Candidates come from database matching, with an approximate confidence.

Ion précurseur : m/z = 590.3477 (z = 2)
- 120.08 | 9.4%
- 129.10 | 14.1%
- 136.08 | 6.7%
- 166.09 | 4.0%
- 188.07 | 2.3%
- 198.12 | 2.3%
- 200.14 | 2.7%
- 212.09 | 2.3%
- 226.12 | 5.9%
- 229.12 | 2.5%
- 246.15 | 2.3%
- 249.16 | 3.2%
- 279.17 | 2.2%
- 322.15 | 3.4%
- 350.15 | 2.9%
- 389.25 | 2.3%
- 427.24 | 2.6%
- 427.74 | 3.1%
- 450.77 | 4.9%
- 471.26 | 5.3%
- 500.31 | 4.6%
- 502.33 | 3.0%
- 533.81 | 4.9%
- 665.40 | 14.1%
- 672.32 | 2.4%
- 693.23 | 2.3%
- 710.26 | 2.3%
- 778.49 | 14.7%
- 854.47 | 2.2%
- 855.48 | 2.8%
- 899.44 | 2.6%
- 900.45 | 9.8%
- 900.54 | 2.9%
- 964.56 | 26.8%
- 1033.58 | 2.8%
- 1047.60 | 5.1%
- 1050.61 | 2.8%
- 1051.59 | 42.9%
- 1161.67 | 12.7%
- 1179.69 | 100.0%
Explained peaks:
y(3): 389.25
y(4): 502.33
y(5): 665.40
y(6): 778.49
y(7): 964.56
y(8): 1051.59
y(8)-H2O: 1033.58
b(2)-H2O: 198.12
p: 1179.69
immonium Y: 136.08
ID: KSWLYLRTL
Confidence: secure
Not ruled out: n/a
Monoisotopic mass: 1178.6812 Da
Error: -0.3 ppm
Intensity explained: 62%
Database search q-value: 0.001
Protein: Platelet-activating factor acetylhydrolase (PLA2G7, Q13093)
Taxon: Homo sapiens
Precursor neutral mass: 1178.681 Da

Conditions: The material is from Homo sapiens. Conditions of this sample: material: primary tumor tissue (colon); clinical group: colorectal adenocarcinoma; extract: HLA class I peptides (W6/32 immunoprecipitation). Enzyme field: none; sample not digested. The instrument used was Orbitrap Ascend.